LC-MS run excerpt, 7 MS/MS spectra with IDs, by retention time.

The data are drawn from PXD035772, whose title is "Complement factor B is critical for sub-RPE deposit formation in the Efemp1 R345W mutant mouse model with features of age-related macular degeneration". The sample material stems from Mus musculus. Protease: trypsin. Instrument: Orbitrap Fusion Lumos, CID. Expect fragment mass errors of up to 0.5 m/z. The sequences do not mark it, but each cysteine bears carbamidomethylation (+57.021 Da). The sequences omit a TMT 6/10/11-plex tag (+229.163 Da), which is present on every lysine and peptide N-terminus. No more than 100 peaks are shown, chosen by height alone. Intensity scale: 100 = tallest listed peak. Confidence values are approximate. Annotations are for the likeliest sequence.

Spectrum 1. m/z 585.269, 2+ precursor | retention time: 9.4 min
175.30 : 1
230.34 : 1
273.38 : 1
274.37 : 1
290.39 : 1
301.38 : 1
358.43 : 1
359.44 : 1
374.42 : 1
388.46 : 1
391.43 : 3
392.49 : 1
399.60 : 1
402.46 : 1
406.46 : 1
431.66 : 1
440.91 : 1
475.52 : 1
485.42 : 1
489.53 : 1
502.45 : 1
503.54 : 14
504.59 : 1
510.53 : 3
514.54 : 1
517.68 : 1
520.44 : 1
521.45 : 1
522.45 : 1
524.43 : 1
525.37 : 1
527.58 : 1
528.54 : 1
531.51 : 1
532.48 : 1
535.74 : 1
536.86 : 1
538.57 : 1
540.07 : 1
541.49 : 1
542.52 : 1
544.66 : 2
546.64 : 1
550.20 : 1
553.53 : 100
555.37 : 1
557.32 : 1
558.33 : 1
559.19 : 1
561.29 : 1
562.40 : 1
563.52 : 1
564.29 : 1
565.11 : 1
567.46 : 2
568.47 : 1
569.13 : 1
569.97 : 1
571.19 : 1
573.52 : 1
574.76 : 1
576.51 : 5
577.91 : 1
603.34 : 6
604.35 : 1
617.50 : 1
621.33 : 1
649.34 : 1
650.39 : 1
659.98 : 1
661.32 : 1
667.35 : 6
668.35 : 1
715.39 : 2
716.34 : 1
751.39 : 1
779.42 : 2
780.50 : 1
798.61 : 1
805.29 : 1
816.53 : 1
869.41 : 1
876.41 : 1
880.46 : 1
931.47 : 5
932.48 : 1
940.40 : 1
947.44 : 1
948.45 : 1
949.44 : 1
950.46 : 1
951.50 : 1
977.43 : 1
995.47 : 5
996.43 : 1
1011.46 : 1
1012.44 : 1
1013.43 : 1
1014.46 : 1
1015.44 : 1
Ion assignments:
391.43  y3
392.49  y3 isotope
503.54  b3
504.59  b3 isotope
576.51  prec-H2O^2
667.35  y5
668.35  y5 isotope
779.42  b5
780.50  b5 isotope
995.47  b7
996.43  b7 isotope
Proposed sequence: ASDM(+15.99)ETDR
Estimated confidence: high

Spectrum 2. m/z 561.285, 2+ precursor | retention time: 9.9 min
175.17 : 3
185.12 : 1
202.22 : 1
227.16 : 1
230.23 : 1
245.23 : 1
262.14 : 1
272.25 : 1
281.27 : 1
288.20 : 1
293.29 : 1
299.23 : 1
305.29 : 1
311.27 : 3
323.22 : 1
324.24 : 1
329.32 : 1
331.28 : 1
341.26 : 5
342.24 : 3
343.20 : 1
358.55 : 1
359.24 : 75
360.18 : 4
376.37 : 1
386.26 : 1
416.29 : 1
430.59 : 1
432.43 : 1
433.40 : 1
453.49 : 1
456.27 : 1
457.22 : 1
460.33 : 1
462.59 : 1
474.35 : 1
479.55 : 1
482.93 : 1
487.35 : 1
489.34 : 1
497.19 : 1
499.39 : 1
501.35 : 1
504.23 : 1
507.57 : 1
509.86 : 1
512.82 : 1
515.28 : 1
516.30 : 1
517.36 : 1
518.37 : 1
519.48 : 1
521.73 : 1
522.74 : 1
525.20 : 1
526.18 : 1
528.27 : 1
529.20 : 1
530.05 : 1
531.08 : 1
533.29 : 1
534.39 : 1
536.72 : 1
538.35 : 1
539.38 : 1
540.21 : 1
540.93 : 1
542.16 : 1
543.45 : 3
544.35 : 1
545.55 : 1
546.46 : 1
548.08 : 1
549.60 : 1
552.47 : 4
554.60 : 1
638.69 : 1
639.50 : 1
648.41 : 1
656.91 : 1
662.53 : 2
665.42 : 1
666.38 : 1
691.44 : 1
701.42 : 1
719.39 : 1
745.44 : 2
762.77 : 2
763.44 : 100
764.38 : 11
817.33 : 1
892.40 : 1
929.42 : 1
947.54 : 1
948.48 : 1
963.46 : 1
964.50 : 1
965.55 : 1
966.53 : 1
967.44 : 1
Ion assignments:
175.17  y1
341.26  y3-H2O
359.24  y3 or b1
552.47  prec-H2O^2
763.44  y7
764.38  y7 isotope
Proposed sequence: ETTSDPSR
Estimated confidence: very high

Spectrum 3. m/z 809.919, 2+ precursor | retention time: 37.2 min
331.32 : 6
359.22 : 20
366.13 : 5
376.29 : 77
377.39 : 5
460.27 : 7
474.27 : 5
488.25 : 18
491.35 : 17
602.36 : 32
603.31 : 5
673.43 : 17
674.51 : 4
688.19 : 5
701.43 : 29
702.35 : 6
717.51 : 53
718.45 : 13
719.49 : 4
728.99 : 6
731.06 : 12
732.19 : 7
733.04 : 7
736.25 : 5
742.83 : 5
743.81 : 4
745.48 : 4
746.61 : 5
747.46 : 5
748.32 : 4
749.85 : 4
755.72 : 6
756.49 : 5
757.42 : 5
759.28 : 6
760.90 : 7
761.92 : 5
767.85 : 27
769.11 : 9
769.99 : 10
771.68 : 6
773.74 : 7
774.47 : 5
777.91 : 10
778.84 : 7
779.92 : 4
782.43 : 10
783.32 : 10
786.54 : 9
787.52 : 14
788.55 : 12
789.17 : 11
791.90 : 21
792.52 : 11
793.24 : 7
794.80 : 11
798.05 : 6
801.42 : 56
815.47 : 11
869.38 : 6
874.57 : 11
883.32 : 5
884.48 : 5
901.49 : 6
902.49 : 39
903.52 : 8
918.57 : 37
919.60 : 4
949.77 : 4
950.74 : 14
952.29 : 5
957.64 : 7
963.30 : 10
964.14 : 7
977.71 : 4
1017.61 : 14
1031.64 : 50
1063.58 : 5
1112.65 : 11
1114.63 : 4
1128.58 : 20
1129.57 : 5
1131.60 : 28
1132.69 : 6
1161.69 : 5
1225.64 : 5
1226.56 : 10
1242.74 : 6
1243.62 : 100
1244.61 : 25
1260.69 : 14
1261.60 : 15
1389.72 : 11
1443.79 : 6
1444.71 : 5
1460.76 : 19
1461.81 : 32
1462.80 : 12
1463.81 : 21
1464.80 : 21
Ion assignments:
331.32  a1
359.22  b1
376.29  y1
377.39  y1 isotope
460.27  a2
474.27  y2-NH3
488.25  b2
491.35  y2
602.36  b3
673.43  a4
701.43  b4
702.35  b4 isotope
717.51  y4
718.45  y4 isotope
786.54  y5-H2O
787.52  y5-NH3 or a5
815.47  b5
884.48  b6-H2O
901.49  y6-NH3
902.49  b6
903.52  b6 isotope
918.57  y6
919.60  y6 isotope
1017.61  y7
1114.63  y8-NH3
1128.58  b8
1129.57  b8 isotope
1131.60  y8
1132.69  y8 isotope
1225.64  b9-H2O
1226.56  b9-NH3
1242.74  y9-H2O
1243.62  b9
1244.61  b9 isotope
1260.69  y9
Proposed sequence: EENVNSPEDK
Estimated confidence: very high

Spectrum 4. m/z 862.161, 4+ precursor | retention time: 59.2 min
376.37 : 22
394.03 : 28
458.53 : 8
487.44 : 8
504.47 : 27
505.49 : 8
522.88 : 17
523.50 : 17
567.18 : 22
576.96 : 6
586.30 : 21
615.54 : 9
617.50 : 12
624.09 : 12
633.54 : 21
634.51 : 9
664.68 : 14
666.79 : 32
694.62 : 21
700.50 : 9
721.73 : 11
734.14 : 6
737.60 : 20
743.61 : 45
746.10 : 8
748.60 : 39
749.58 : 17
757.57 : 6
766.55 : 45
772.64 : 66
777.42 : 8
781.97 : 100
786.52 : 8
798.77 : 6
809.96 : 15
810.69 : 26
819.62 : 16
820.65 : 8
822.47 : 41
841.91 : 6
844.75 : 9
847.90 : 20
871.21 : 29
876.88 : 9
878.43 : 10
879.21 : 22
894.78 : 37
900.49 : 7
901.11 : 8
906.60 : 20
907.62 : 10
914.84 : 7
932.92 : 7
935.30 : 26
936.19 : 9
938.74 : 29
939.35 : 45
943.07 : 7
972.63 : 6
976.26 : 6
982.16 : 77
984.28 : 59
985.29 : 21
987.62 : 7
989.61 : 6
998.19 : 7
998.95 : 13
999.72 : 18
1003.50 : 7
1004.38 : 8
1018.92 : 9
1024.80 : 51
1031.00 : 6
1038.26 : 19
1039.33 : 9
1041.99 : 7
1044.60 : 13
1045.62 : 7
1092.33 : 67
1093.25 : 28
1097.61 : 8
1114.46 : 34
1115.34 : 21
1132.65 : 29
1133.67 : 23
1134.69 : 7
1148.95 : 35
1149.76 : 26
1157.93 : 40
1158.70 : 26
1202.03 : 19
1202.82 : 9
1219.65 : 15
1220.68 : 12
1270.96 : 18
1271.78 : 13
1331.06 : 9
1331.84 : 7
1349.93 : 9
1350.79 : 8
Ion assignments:
376.37  y1
394.03  b7^2
458.53  b8^2
487.44  y2-NH3
504.47  y2
505.49  y2 isotope
522.88  b9^2
615.54  y3-H2O
633.54  y3
634.51  y3 isotope
664.68  b12^2
666.79  b17^3
746.10  b13^2
748.60  y4
749.58  y4 isotope
786.52  b7
809.96  b14^2
819.62  y5
820.65  y5 isotope
844.75  y20^3
878.43  b15^2
906.60  y6
907.62  y6 isotope
914.84  y14^2
935.30  b16^2
998.95  b17^2
1044.60  b9
1045.62  b9 isotope
1114.46  b19^2
1132.65  y8
1133.67  y8 isotope
1157.93  b20^2
1202.03  y19^2
1219.65  y9
1220.68  y9 isotope
1270.96  b22^2
1331.06  y21^2
1349.93  b24^2
Proposed sequence: RGGGGGDEEPGEYQHIQTESPESADEQK
Estimated confidence: very high

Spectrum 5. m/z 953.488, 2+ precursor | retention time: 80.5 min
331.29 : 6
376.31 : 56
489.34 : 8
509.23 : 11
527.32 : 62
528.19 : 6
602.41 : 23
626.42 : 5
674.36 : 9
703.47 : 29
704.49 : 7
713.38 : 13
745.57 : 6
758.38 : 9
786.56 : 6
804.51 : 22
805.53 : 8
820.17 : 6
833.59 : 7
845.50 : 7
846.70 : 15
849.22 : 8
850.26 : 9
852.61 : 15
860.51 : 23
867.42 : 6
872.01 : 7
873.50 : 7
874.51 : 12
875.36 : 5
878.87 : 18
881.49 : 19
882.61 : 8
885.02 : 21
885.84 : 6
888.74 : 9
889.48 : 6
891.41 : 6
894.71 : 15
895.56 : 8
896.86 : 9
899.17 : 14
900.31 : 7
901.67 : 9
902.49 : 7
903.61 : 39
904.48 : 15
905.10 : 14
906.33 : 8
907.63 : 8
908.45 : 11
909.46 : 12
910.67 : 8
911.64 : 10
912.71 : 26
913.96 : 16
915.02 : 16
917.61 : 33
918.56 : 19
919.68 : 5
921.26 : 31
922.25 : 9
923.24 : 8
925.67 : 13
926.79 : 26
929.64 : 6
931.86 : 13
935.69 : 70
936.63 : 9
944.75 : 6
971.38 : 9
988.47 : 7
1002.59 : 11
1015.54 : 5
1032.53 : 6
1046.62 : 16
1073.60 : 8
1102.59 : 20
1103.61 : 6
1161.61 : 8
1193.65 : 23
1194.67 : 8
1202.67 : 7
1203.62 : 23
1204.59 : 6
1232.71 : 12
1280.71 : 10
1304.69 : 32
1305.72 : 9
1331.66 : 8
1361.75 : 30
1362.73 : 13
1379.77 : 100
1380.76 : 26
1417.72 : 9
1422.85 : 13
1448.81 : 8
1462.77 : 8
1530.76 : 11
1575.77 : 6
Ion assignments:
376.31  y1
527.32  b3-H2O
528.19  b3-H2O isotope
674.36  b4
745.57  b5
833.59  y5
874.51  b6
875.36  b6 isotope
1002.59  b7
1015.54  y7-NH3
1032.53  y7
1073.60  b8
1161.61  y8
1202.67  b9
1232.71  y9
1331.66  b10
1361.75  y10
1362.73  y10 isotope
1462.77  y11
1530.76  b12
Proposed sequence: DVTEAEQAEEQAK
Estimated confidence: high

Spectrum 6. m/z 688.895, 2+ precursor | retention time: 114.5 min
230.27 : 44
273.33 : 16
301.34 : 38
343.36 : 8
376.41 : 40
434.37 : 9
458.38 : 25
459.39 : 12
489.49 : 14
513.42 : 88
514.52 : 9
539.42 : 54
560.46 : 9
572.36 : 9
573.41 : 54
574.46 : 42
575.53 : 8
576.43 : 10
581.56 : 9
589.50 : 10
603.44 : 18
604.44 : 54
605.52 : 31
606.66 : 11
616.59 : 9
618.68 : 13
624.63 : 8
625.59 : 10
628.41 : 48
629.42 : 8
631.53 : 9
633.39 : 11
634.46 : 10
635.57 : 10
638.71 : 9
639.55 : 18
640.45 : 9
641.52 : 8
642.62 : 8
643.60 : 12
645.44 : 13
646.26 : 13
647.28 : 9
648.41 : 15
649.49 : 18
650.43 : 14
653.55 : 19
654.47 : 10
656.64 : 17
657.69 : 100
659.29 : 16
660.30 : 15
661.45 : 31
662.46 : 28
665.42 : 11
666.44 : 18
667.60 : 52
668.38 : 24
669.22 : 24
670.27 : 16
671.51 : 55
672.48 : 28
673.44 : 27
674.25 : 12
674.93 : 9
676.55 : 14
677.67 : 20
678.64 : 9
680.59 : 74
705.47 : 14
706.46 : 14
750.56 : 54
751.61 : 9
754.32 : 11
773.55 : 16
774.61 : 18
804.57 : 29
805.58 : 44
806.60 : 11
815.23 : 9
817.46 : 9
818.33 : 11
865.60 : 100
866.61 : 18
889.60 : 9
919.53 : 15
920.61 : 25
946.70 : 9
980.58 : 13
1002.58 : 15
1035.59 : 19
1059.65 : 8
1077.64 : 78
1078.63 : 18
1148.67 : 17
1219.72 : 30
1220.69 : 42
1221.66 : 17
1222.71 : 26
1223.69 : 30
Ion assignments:
343.36  b1
376.41  y1
458.38  b2
573.41  b3
604.44  y3
705.47  y4
773.55  b5
804.57  y5
919.53  y6
Proposed sequence: IDDVTPMK
Estimated confidence: high

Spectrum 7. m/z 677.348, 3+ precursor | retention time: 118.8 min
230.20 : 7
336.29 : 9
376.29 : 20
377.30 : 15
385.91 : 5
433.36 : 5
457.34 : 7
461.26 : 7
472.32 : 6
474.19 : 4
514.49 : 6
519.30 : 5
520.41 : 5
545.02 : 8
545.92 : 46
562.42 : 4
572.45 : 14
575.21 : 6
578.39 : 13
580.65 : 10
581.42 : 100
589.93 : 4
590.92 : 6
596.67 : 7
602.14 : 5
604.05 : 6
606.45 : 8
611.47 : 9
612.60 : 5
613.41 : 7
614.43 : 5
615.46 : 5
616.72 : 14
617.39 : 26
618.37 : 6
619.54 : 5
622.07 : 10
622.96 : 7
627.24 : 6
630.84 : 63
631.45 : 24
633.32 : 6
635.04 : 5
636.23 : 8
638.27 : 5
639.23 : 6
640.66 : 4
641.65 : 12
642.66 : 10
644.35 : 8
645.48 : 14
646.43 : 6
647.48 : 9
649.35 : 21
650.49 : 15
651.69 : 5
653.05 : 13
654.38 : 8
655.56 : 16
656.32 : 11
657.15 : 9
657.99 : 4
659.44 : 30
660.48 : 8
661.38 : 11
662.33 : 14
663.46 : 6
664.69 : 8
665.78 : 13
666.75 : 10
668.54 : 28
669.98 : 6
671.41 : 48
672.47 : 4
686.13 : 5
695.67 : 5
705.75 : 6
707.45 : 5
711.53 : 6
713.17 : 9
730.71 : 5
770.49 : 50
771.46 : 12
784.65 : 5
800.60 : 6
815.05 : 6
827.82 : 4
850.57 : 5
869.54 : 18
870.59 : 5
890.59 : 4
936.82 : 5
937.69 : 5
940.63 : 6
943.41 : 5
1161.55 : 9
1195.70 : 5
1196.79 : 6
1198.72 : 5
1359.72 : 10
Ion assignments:
336.29  y6^2
457.34  b2
461.26  y4
545.92  b7^2
572.45  b8-H2O^2
581.42  b8^2
617.39  b3
618.37  b3 isotope
622.07  b9-H2O^2
630.84  b9^2
654.38  y6-NH3
671.41  y6
672.47  y6 isotope
707.45  y13^2
770.49  y7
771.46  y7 isotope
869.54  y8
870.59  y8 isotope
940.63  y9
943.41  b6
1161.55  b8
1359.72  b10
Proposed sequence: NICPNDM(+15.99)AVVPITANR
Estimated confidence: very high